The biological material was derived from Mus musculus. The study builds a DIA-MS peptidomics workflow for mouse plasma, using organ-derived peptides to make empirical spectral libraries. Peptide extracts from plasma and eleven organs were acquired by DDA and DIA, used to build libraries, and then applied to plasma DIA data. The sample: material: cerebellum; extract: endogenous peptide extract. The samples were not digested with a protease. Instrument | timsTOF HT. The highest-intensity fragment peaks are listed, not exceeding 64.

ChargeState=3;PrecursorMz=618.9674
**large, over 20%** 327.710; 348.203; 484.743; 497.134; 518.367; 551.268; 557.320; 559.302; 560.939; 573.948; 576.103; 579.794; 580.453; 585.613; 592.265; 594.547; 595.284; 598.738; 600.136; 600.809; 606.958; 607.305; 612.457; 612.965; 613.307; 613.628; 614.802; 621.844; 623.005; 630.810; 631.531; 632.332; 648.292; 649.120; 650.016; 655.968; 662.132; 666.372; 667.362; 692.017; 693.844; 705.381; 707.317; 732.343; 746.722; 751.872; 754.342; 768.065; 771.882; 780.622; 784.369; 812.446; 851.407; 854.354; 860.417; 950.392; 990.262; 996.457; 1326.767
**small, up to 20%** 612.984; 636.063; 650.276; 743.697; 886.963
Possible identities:
1. HPIFSGQDLQHPPSHGT 90%
Elemental formula: C82H119N25O25 | Matched intensity: 14% | Cleavages seen: 3 of 16 | From protein: G patch domain-containing protein 8 (Gpatch8, A2A6A1) | Protein positions: 1489-1505 | Observed mass: 1853.880 Da | Order not shown by the fragments: H1-I3, F4-Q10, P12-T17
Interpreted peaks: 612.965 -> parent-H2O+++ | 595.284 -> y6+ | 630.810 -> b11++ | 348.203 -> b3+ | 732.343 -> y7+